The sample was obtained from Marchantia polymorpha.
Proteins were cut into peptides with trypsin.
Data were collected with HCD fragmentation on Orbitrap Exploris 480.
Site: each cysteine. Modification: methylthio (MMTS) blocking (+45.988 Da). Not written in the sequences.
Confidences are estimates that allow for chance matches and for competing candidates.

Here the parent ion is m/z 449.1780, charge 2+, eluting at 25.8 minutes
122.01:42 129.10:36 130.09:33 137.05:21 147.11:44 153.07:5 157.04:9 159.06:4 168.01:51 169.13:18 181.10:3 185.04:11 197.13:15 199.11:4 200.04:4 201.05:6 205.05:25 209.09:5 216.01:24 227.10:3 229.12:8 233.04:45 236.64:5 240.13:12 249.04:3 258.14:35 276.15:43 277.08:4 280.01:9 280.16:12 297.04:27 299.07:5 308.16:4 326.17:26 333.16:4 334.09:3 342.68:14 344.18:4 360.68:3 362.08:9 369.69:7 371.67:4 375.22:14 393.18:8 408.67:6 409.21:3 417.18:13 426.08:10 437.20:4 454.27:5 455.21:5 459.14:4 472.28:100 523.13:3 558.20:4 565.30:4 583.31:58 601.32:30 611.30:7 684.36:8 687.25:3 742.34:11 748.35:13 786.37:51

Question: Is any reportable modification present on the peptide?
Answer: Yes; oxidation on M2.

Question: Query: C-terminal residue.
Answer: Lysine, written K.

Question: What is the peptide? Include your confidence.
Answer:
- CM(ox)EPVEK 0.99

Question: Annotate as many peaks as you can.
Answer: a1 (122.01); y1-H2O (129.10); y1-NH3 (130.09); y1 (147.11); int. PV-CO (169.13); int. PV (197.13); int. EP-CO (199.11); int. EP-H2O (209.09); int. EP (227.10); int. VE (229.12); b2-CH4SO (233.04); y4 2+ (236.64); y2-H2O (258.14); y2 (276.15); int. M(ox)E (277.08); b2 (297.04); int. EPV-H2O (308.16); int. EPV (326.17); b3-CH4SO (362.08); y3 (375.22); p-CH4SO 2+ (417.18); b3 (426.08); y4-H2O (454.27); int. EPVE (455.21); b4-CH4SO (459.14); y4 (472.28); b4 (523.13); b5-CH4SO (558.20); y5-H2O (583.31); y5 (601.32); y6-CH4SO (684.36); b6-CH4SO (687.25); y6 (748.35)

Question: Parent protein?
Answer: Uncharacterized protein (AXG93_3384s1240, A0A176WEL9), residues 391 to 397; number of other genes with the same peptide: 1.